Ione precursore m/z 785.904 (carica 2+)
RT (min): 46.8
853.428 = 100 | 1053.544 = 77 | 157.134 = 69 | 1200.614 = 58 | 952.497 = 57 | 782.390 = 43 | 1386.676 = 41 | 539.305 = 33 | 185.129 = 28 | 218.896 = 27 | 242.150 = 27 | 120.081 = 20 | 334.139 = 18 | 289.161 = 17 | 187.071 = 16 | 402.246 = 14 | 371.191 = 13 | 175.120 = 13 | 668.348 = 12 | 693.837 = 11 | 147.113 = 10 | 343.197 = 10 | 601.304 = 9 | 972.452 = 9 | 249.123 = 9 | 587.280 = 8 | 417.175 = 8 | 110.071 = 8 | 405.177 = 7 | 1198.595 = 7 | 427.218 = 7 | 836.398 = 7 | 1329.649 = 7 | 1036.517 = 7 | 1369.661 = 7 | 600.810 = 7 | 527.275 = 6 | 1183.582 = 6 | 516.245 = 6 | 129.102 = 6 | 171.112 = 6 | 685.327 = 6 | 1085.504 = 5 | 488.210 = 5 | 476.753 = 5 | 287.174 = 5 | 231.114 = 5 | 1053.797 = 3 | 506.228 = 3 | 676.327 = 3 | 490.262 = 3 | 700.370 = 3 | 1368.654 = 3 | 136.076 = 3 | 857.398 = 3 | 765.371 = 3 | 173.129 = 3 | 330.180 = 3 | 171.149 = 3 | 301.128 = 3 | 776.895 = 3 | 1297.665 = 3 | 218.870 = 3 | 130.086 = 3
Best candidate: AIGEFTVANEHLNR - 99%
Modifications: none
Chemical formula: C68H107N21O22
Explained intensity: 84%
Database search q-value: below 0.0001
Source protein: CG16985 protein (BcDNA:RE30174, Q9VZZ6)
Position in protein: 41-54
Taxon: Drosophila melanogaster
Measured neutral mass: 1569.793 Da
Fragment annotation:
y7+ 853.428
y9+ 1053.544
a2+ 157.134
y10+ 1200.614
y8+ 952.497
y6+ 782.390
y12+ 1386.676
y4+ 539.305
b2+ 185.129
b3+ 242.150
imm F 120.081
int(GEF) 334.139
y2+ 289.161
int(GE) 187.071
y3+ 402.246
b4+ 371.191
y1+ 175.120
y5+ 668.348
y12++ 693.837
a4+ 343.197
b6-H2O+ 601.304
int(FT) 249.123
imm H 110.071
y7++ 427.218
y7-NH3+ 836.398
y11+ 1329.649
y9-NH3+ 1036.517
y12-NH3+ 1369.661
y10++ 600.810
y9++ 527.275
y10-NH3+ 1183.582
int(IG) 171.112
y12-NH3++ 685.327
y8++ 476.753
int(FT-H2O) 231.114
b7-H2O+ 700.370
y6-NH3+ 765.371
prec-H2O++ 776.895

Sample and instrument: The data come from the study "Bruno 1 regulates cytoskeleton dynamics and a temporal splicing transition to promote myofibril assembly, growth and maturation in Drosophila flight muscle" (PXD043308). Sample organism: Drosophila melanogaster. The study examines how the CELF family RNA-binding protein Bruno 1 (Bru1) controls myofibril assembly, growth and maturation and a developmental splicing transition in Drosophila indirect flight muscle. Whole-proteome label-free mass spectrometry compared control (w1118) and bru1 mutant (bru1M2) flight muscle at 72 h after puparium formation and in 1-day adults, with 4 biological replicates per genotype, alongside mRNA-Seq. Proteolysis was carried out with trypsin. Spectra were acquired by HCD fragmentation; the instrument was Q Exactive HF.